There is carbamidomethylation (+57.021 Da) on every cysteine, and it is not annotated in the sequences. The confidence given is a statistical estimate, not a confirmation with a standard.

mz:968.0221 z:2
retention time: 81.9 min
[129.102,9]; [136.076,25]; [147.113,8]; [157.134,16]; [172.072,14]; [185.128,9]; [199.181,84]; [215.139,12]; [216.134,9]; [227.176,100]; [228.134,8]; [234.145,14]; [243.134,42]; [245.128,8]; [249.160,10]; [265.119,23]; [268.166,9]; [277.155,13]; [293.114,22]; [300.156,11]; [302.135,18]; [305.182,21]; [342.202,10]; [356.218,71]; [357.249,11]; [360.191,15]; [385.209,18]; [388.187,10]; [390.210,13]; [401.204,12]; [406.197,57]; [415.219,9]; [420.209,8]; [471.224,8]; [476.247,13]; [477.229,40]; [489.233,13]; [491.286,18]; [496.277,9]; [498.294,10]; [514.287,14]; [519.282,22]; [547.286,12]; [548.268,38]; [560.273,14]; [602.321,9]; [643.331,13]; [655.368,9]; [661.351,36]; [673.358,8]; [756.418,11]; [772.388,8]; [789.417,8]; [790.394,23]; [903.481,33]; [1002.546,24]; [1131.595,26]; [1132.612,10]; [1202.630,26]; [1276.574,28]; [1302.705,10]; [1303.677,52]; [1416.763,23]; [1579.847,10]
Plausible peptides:
1. ILEYLTAEVLELAGN(+0.98)ASK (secure)
Theoretical neutral mass: 1934.0248 Da
Mass error: +2.5 ppm
Explained intensity: 76%
Bonds covered: 16 of 17
Order not shown by the fragments: none
Ion assignments:
[129.102,9] (y1-18); [136.076,25] (immonium Y); [147.113,8] (y1); [157.134,16] (int(LA-28)); [172.072,14] (?); [185.128,9] (int(LA)); [199.181,84] (a2); [215.139,12] (int(LT)); [216.134,9] (y2-18); [227.176,100] (b2); [228.134,8] (?); [234.145,14] (y2); [243.134,42] (int(LE)); [245.128,8] (?); [249.160,10] (int(YL-28)); [265.119,23] (int(EY-28)); [268.166,9] (?); [277.155,13] (int(YL)); [293.114,22] (int(EY)); [300.156,11] (int(AEV)); [302.135,18] (int(TAE)); [305.182,21] (y3); [342.202,10] (int(EVL)); [356.218,71] (b3); [357.249,11] (?); [360.191,15] (?); [385.209,18] (?); [388.187,10] (int(LEY-18)); [390.210,13] (?); [401.204,12] (int(TAEV)); [406.197,57] (int(LEY)); [415.219,9] (int(LTAE)); [420.209,8] (y4); [471.224,8] (?); [476.247,13] (?); [477.229,40] (y5); [489.233,13] (?); [491.286,18] (a4); [496.277,9] (?); [498.294,10] (?); [514.287,14] (?); [519.282,22] (b4); [547.286,12] (?); [548.268,38] (y6); [560.273,14] (?); [602.321,9] (?); [643.331,13] (?); [655.368,9] (?); [661.351,36] (y7); [673.358,8] (?); [756.418,11] (?); [772.388,8] (y8-18); [789.417,8] (?); [790.394,23] (y8); [903.481,33] (y9); [1002.546,24] (y10); [1131.595,26] (y11); [1132.612,10] (?); [1202.630,26] (y12); [1276.574,28] (?); [1302.705,10] (?); [1303.677,52] (y13); [1416.763,23] (y14); [1579.847,10] (?)

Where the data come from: The biological source of the sample is Homo sapiens. Recorded for this sample: clinical group: histologically normal; time: adult; material: monocytes; extract: basic reversed-phase peptide fractionation; method: basic reversed-phase fractionation, LTQ Orbitrap Elite; fraction: 05. Ions fragmented via HCD.